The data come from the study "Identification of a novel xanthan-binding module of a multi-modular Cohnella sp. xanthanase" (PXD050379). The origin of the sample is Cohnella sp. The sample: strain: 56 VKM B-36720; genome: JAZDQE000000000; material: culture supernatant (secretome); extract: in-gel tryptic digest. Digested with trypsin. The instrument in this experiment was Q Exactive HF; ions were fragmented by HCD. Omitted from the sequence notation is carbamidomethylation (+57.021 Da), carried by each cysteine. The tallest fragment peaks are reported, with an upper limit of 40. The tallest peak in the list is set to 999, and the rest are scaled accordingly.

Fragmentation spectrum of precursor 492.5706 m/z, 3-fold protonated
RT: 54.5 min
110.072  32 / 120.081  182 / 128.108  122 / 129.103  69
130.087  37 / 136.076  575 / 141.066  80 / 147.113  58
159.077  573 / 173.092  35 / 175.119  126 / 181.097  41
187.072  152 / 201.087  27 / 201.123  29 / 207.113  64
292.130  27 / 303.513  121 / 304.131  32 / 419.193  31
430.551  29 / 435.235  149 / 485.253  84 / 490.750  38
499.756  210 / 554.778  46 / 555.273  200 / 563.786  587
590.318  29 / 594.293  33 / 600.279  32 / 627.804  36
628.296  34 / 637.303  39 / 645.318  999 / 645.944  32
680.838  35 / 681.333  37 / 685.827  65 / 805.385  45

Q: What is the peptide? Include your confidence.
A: DAYQELRDYFR
ID confidence: high, 99%

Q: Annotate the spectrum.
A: 645.318 y9++, 563.786 y8++, 136.076 imm(Y), 159.077 a2, 499.756 y7++, 555.273 y8-NH3++, 120.081 imm(F), 187.072 b2, 435.235 y6++, 175.119 y1, 485.253 y3, 554.778 y8-H2O++, 490.750 y7-H2O++, 681.333 y10++ isotope, 680.838 y10++, 600.279 y4, 430.551 y9+++, 292.130 y4-NH3++